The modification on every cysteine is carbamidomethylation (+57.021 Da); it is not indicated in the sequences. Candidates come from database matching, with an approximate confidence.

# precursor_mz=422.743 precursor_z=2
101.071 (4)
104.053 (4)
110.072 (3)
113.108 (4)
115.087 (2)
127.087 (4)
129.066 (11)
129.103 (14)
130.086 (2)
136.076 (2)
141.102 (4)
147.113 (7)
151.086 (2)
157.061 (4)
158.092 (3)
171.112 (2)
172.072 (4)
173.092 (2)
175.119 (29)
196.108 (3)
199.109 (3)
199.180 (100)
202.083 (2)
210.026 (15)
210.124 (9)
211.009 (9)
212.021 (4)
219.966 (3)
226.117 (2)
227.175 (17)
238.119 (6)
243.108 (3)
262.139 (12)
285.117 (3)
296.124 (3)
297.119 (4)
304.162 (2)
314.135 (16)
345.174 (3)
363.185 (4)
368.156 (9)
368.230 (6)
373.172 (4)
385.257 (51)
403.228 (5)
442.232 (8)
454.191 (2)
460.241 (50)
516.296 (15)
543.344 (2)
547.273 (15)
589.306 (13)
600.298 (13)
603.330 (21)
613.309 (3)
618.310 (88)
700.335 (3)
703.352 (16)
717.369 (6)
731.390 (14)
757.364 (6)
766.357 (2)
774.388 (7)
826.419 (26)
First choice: LIASPTDK, very high, 99%
Theoretical neutral mass: 843.4702 Da
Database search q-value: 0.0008
Measured neutral mass: 843.471 Da
Assigned peaks: 147.113 [y(1)+]; 262.139 [y(2)+]; 363.185 [y(3)+]; 460.241 [y(4)+]; 547.273 [y(5)+]; 618.310 [y(6)+]; 731.390 [y(7)+]; 227.175 [b(2)+]; 129.103 [y(1)-H2O+]; 130.086 [y(1)-NH3+]; 345.174 [y(3)-H2O+]; 442.232 [y(4)-H2O+]; 600.298 [y(6)-H2O+]; 199.180 [a(2)+]; 171.112 [internal PT-CO]; 199.109 [internal PT]; 296.124 [internal PTD-H2O]; 314.135 [internal PTD]

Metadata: The digesting enzyme was trypsin. Note that the instrument was Orbitrap Fusion. Where isotope peaks gave a fragment's charge, it was converted to its singly charged m/z.